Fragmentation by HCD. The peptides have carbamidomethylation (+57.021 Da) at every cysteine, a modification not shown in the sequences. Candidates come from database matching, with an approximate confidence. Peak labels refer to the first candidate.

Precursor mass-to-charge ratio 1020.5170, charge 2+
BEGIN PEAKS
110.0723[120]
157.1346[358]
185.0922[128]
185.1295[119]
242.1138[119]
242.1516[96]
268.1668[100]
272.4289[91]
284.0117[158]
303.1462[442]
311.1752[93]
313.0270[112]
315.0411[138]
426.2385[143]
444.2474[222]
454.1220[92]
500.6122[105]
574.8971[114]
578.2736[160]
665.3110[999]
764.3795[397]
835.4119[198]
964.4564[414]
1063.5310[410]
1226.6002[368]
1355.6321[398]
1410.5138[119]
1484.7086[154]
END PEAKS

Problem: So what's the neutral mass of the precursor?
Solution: 2039.019 Da = 2 × (m/z − 1.00728).

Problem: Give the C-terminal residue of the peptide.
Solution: Residue: phenylalanine (F).

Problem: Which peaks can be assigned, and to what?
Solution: 110.07 immonium H, 157.13 a2, 185.13 b2, 242.15 int. LQ, 268.17 b3-H2O, 303.15 y2, 426.24 b5-H2O, 444.25 b5, 578.27 y4, 665.31 y5, 764.38 y6, 835.41 y7, 964.46 y8, 1063.53 y9, 1226.60 y10, 1355.63 y11

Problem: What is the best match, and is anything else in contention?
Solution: AITTGLQEYVEAVSFQHF
Reliability: 0.99

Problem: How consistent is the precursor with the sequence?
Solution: The theoretical value, m/z 1020.5073, yields a relative error of +9.5 ppm.

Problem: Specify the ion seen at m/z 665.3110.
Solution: Assignment for m/z 665.3110: y5, i.e. the last 5 residues (SFQHF), charge 1+.

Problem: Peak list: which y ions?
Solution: y2, y4, y5, y6, y7, y8, y9, y10 and y11.